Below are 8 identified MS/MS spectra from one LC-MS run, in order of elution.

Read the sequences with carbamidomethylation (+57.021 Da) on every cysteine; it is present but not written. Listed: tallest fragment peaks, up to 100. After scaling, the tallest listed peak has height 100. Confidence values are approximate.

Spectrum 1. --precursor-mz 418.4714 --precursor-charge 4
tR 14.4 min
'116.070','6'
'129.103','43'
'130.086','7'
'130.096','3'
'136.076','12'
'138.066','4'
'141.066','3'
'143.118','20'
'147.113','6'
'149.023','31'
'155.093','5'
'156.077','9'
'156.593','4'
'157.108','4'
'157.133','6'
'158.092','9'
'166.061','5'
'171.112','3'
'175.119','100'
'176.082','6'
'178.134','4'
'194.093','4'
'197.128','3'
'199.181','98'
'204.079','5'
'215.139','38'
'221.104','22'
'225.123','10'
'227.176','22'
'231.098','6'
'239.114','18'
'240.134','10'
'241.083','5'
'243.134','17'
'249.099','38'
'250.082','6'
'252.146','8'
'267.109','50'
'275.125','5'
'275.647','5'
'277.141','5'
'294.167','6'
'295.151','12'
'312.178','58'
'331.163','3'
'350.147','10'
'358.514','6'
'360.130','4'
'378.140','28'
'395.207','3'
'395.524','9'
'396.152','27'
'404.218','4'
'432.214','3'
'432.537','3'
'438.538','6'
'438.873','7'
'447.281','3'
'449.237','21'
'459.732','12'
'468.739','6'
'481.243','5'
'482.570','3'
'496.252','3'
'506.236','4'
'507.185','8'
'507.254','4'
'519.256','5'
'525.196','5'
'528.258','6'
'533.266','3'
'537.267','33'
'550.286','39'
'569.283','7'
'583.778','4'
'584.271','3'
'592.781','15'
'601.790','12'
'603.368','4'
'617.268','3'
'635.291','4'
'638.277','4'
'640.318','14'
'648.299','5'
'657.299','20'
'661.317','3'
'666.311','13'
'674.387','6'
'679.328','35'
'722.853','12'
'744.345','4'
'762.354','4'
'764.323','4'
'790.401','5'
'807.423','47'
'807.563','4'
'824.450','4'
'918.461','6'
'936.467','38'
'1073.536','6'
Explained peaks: y1 +R = 175.119; y2 +H = 312.178; y2(2+) = 156.593; y3 +H = 449.237; y3(2+) = 225.123; y4 +T = 550.286; y4(2+) = 275.647; y5 +E = 679.328; y6 +K = 807.423; y6(2+) = 404.218; y7 +E = 936.467; y7(2+) = 468.739; y8 +H = 1073.536; y8(2+) = 537.267; y8(3+) = 358.514; y9(2+) +E = 601.790; y10(2+) +E = 666.311; y11(2+) +L = 722.853; b2 +IL = 227.176; y1-18 = 157.108; y1-17 = 158.092; y2-18 = 294.167; y2-17 = 295.151; y3-17 = 432.214; y5-18 = 661.317; y5-18(2+) = 331.163; y6-17 = 790.401; y6-18(2+) = 395.207; y7-18 = 918.461; y7-18(2+) = 459.732; y8-18(2+) = 528.258; y9-18(2+) = 592.781; y10-18(2+) = 657.299; a2 = 199.181; internal LE-28 = 215.139; internal TH-18 = 221.104; internal ET = 231.098; internal TH = 239.114; internal LE = 243.134; internal EH-18 = 249.099; internal EH = 267.109; internal HH = 275.125; internal EEH-18 = 378.140; internal EEH = 396.152; internal KETH = 496.252; internal EEHE = 525.196
Possible identities:
- ILLEEHEKETHHR	99%

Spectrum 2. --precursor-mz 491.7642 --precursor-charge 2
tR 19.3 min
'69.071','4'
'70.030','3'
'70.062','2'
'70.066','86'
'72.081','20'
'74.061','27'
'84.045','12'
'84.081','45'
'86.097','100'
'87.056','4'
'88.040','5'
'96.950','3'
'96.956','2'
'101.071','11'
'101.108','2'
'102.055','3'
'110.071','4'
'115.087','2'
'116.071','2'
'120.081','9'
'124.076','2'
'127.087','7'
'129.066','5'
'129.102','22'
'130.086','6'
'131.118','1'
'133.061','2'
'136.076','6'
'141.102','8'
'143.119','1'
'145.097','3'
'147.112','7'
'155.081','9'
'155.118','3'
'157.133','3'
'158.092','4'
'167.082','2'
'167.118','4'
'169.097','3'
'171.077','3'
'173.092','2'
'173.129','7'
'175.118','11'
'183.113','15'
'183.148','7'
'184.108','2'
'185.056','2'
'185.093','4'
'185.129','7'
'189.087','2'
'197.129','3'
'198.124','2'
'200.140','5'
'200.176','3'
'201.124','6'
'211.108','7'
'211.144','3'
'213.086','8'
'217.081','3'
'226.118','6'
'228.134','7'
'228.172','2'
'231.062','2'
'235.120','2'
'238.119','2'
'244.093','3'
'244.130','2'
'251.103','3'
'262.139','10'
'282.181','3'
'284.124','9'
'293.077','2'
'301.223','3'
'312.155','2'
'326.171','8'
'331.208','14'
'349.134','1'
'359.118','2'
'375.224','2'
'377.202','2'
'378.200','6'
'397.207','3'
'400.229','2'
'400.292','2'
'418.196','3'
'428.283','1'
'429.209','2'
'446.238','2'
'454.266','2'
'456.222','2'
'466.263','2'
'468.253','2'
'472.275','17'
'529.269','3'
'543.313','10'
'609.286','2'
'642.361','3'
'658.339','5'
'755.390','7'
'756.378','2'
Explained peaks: y1 +K = 147.112; y2 +D = 262.139; y3 +L = 375.224; y4 +P = 472.275; y5 +A = 543.313; y6 +D = 658.339; y7 +P = 755.390; y7(2+) = 378.200; b2 +IN = 228.134; y1-18 = 129.102; y1-17 = 130.086; y2-18 = 244.130; y4-18 = 454.266; b2-17 = 211.108; a2 = 200.140; internal APL = 282.181; internal PDA = 284.124; internal PLD = 326.171; internal DAPL = 397.207; internal PDAPLD = 609.286; imm P = 70.066; imm K-17 = 84.081; imm L/I = 86.097; imm N = 87.056; imm D = 88.040; imm K = 101.108
Possible identities:
- INPDAPLDK	99%

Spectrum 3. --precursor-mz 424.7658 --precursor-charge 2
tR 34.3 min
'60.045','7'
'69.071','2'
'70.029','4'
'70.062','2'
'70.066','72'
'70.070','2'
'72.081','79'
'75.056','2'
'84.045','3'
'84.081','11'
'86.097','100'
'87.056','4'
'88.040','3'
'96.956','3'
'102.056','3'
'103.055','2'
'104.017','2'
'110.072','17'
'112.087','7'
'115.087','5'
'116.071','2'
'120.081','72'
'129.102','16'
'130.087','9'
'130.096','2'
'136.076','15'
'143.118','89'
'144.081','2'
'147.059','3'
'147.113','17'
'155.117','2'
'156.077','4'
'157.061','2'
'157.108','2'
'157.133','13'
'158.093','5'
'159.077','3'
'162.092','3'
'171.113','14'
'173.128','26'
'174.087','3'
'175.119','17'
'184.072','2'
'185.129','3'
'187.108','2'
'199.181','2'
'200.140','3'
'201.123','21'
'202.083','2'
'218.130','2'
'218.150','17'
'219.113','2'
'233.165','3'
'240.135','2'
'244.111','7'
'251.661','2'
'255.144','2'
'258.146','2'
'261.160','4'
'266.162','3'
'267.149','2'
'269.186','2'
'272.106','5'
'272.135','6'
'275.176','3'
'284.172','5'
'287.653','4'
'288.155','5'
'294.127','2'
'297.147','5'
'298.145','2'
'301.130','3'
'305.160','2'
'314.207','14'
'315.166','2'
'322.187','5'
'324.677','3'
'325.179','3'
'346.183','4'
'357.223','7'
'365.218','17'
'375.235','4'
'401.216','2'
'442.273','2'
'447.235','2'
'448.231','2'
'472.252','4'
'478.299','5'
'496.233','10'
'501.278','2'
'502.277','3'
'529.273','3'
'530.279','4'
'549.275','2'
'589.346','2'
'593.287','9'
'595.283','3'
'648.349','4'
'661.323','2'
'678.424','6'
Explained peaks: y1 +K = 147.113; y2 +A = 218.150; y3 +F = 365.218; y4 +I = 478.299; y6 +SL = 678.424; b2 +AV = 171.113; b3 +S = 258.146; y1-18 = 129.102; y1-17 = 130.087; y2-18 = 200.140; y2-17 = 201.123; b3-18 = 240.135; a2 = 143.118; internal VS = 187.108; internal FA = 219.113; internal IF-28 = 233.165; internal IF = 261.160; internal SLI = 314.207; imm S = 60.045; imm V = 72.081; imm K-17 = 84.081; imm L/I = 86.097; imm F = 120.081
Possible identities:
- AVSLIFAK	95%

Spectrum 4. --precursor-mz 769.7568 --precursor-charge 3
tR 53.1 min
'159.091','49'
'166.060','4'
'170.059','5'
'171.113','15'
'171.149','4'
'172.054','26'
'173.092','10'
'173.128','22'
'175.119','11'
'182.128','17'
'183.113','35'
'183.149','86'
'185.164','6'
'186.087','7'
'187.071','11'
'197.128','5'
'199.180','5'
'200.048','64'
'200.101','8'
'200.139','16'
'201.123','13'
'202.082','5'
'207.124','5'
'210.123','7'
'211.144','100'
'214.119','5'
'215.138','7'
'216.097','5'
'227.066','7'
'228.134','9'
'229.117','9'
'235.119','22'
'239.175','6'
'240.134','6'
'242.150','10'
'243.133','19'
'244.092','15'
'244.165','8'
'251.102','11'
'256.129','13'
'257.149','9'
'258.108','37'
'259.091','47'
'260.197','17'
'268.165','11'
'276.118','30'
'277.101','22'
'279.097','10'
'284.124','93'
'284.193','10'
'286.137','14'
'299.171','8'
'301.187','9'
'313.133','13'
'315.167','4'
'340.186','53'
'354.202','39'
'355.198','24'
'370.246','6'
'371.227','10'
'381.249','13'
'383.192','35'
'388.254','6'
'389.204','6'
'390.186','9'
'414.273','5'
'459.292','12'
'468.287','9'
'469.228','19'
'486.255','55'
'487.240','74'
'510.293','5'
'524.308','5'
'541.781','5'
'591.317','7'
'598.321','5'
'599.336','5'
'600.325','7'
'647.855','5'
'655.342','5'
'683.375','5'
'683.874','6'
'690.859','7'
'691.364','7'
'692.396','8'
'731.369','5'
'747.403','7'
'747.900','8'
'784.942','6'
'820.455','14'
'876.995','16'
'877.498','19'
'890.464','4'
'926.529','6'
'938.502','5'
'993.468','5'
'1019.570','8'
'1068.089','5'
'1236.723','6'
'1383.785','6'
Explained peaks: y2 +IK = 260.197; y3 +Q = 388.254; y4 +A = 459.292; y11 = 1236.723; y12 +F = 1383.785; y12(2+) = 692.396; y14(2+) +NA = 784.942; y15(2+) +A = 820.455; y16(2+) +L = 876.995; y17(2+) +V = 926.529; y19(2+) +GE = 1019.570; y20(2+) +P = 1068.089; b2 +AT = 173.092; y3-18 = 370.246; y3-17 = 371.227; a3 = 242.150; y16(2+) M+1 = 877.498
Possible identities:
- ATPGEVLANAFGLRHSQVAQIK	90%

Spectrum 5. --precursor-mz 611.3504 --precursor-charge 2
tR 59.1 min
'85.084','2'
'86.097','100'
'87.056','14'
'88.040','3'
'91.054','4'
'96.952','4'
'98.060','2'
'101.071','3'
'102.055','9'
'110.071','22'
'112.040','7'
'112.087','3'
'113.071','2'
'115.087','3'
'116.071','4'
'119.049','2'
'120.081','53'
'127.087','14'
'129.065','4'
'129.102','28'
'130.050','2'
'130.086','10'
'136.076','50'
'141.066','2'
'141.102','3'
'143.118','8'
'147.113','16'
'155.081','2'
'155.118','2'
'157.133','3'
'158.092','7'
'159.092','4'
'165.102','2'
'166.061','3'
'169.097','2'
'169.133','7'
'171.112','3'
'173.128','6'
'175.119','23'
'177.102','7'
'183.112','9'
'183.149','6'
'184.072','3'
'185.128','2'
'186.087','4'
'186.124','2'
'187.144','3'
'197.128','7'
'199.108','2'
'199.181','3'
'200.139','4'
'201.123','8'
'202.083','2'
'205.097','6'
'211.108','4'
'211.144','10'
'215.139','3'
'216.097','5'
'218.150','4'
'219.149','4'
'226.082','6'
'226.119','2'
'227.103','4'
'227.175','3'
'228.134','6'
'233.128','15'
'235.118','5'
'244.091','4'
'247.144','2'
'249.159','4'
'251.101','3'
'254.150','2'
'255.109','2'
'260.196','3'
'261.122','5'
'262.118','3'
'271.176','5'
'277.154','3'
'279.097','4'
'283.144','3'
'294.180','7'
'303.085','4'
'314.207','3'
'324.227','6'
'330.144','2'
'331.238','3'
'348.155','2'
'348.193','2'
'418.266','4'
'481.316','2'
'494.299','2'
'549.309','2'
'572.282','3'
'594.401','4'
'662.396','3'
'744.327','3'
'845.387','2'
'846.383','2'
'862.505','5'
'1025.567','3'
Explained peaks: y1 +K = 147.113; y2 +A = 218.150; y4 +SL = 418.266; y5 +M = 549.309; y6 +L = 662.396; y8 +SI = 862.505; y9 +Y = 1025.567; b2 +VP = 197.128; y1-18 = 129.102; y1-17 = 130.086; y2-18 = 200.139; y2-17 = 201.123; y3-17 = 314.207; a2 = 169.133; internal PYS-18 = 330.144; internal PYS = 348.155; imm L/I = 86.097; imm Y = 136.076
Possible identities:
- VPYSILMSLAK	99%

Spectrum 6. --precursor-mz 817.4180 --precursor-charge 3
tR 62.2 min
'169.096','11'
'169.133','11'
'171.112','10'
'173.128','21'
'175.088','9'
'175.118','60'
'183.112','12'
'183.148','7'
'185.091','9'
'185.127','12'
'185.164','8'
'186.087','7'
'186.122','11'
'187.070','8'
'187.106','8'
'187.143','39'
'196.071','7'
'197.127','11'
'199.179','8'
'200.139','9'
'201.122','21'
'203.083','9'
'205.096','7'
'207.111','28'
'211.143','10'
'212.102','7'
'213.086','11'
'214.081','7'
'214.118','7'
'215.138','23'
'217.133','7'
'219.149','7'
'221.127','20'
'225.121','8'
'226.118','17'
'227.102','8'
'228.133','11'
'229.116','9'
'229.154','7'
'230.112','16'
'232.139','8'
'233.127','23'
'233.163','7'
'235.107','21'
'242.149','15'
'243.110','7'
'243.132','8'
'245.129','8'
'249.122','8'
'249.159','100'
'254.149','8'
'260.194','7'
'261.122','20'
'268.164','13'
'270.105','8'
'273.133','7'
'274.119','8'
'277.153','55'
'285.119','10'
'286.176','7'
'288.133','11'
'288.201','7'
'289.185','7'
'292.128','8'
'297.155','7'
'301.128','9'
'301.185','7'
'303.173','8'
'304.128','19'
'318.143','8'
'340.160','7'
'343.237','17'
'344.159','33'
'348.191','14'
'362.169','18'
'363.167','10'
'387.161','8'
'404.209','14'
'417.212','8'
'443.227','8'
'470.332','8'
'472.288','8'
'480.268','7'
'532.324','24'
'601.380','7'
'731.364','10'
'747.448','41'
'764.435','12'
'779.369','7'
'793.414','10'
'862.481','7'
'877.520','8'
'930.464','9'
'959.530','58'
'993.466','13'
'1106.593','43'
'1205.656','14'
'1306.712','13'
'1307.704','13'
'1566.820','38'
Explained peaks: y1 +R = 175.118; y2 +L = 288.201; y4 +PF = 532.324; y6 +SK = 747.448; y7 +D = 862.481; y8 +P = 959.530; y8(2+) = 480.268; y9 +F = 1106.593; y10 +V = 1205.656; y11 +T = 1306.712; y13 +PY = 1566.820; b2 +IY = 277.153; b3 +A = 348.191; b4-18 = 417.212; a2 = 249.159; internal SFG-18 = 274.119; internal SFG = 292.128; internal PYT-18 = 344.159; internal PYT = 362.169; internal ASFG = 363.167; y11 M+1 = 1307.704
Possible identities:
- IYASFGSSAPYTVFPDSKPFLR	99%

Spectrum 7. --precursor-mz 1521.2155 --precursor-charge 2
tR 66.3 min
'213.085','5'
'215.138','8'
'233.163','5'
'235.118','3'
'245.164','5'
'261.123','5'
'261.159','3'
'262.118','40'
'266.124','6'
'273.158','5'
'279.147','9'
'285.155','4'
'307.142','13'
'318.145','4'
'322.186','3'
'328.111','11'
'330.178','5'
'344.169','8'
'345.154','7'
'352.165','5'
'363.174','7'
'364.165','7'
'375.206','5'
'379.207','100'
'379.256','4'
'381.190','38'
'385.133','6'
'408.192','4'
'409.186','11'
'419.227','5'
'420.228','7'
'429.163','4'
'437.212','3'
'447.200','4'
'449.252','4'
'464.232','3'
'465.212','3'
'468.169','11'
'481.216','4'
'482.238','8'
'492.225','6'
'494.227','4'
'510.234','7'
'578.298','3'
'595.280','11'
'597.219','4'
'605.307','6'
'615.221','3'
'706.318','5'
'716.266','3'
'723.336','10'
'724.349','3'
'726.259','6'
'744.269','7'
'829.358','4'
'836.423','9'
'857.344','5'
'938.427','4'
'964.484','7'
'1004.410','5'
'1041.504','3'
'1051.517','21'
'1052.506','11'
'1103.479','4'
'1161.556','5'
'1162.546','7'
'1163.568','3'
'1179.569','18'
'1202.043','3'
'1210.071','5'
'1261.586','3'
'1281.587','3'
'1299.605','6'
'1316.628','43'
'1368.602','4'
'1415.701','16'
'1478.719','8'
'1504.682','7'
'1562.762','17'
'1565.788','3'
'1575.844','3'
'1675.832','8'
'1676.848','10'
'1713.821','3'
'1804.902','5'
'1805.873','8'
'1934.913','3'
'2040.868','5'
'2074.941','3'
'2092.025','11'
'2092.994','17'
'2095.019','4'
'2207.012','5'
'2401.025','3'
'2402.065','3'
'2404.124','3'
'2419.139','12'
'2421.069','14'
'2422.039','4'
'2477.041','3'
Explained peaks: y2 +FR = 322.186; y3 +G = 379.207; y4 +D = 494.227; y5 +T = 595.280; y6 +Q = 723.336; y7 +I = 836.423; y8 +Q = 964.484; y9 +S = 1051.517; y10 +Q = 1179.569; y11 +H = 1316.628; y12 +V = 1415.701; y13 +F = 1562.762; y14 +L = 1675.832; y15 +E = 1804.902; y18 +GTE = 2092.025; y19 +D = 2207.012; y20(2+) +D = 1161.556; y21 +P = 2419.139; y21(2+) = 1210.071; b3 +GFG = 262.118; b4 +F = 409.186; y6-17 = 706.318; y10-17 = 1162.546; y11-17 = 1299.605; y21-17 = 2402.065; b6-18 = 605.307; a4 = 381.190; internal PD = 213.085; internal IT = 215.138; internal FI-28 = 233.163; internal FI = 261.159; internal HQ = 266.124; internal PDD = 328.111; internal FGF = 352.165; internal PDDG = 385.133; internal GFIT = 419.227; internal TPDD = 429.163; internal HQSQ = 481.216; internal PDDGTE = 615.221; y14 M+1 = 1676.848
Possible identities:
- GFGFITPDDGTEELFVHQSQIQTDGFR	85%
- GFGFTIPDDGTEELFVHQSQIQTDGFR	10%

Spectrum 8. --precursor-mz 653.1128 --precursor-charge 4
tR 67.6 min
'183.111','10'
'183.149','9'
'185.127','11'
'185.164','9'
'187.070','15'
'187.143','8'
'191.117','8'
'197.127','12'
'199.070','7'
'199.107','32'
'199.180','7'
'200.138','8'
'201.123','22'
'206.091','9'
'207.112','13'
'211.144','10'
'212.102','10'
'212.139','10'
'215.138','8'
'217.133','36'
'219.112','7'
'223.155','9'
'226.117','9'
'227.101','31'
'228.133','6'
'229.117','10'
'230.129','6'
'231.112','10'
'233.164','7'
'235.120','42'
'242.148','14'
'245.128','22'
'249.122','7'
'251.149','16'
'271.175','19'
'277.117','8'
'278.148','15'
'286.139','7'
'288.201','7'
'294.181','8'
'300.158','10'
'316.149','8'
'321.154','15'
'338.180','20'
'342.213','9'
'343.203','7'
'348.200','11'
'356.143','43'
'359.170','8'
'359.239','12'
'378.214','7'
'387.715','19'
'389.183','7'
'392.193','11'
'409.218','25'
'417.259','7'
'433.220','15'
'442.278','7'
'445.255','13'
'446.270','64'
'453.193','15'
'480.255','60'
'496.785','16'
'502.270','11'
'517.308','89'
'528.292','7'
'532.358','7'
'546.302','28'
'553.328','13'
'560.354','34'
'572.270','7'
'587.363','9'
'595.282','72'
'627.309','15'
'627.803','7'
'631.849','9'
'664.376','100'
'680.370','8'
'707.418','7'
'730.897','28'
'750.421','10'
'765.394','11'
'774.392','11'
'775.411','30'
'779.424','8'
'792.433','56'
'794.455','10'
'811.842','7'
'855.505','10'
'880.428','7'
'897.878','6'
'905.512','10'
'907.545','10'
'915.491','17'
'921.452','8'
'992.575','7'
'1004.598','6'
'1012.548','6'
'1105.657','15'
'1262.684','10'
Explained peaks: y2 +LR = 288.201; y3 +A = 359.239; y4 +S = 446.270; y5 +A = 517.308; y6 +F = 664.376; y7 +Q = 792.433; y8 +L = 905.512; b2 +TP = 199.107; b4 +PH = 433.220; b5 +I = 546.302; b8 +PLV = 855.505; b9(2+) +H = 496.785; b10 +L = 1105.657; b10(2+) = 553.328; b13(2+) +PEE = 730.897; b14(2+) +P = 779.424; y2-17 = 271.175; y3-17 = 342.213; y7-17 = 775.411; y7-18(2+) = 387.715; b3-18 = 278.148; b5-18 = 528.292; internal PHI = 348.200; internal PEE = 356.143; internal PPHI = 445.255; internal PEEP = 453.193; internal PLVHL = 560.354
Possible identities:
- TPPHIPLVHLPEEPFLQFASALR	99%

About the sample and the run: enzyme=trypsin. Which fragmentation method? HCD.